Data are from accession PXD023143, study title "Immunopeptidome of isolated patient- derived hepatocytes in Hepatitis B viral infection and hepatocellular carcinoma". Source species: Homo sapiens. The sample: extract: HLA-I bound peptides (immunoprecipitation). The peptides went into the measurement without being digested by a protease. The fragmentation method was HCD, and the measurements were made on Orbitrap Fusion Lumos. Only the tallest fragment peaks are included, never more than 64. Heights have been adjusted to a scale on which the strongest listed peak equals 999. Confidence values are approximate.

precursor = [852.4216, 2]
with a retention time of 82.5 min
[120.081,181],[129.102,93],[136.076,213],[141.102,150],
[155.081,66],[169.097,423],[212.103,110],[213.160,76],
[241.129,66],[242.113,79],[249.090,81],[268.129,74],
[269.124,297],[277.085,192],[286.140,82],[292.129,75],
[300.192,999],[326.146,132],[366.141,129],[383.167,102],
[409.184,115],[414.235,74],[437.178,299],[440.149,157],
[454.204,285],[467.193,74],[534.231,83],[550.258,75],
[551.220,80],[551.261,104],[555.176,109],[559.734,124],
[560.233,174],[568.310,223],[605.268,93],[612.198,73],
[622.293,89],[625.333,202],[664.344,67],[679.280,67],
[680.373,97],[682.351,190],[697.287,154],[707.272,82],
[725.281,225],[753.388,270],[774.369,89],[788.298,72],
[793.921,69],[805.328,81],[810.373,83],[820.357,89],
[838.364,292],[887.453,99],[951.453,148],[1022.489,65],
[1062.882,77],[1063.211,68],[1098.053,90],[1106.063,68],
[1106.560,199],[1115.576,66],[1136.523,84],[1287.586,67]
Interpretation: M(ox)EYDGILIAGGPGNPAL - 0.99
Modifications: oxidation on M1 | Precursor mass error: +2.9 ppm | Matched intensity: 60% | Cleavages seen: 12 of 16 | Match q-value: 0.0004 | Residues the ladder does not order: M1-E2, P12-G13, P15-L17
Fragment matches: {"136.08": "imm(Y)", "141.10": "int(PA-28)", "155.08": "int(GP)", "169.10": "int(PA)", "212.10": "int(NP)", "249.09": "a2", "269.12": "int(PGN)", "277.09": "b2", "286.14": "int(DGI)", "300.19": "y3", "326.15": "int(GPGN)", "414.24": "y4", "440.15": "b3", "555.18": "b4", "568.31": "y6", "612.20": "b5", "625.33": "y7", "682.35": "y8", "697.29": "a6", "707.27": "b6-18", "725.28": "b6", "753.39": "y9", "774.37": "b7-64", "810.37": "a7", "820.36": "b7-18", "838.36": "b7", "887.45": "b8-64", "951.45": "b8", "1022.49": "b9", "1136.52": "b11"}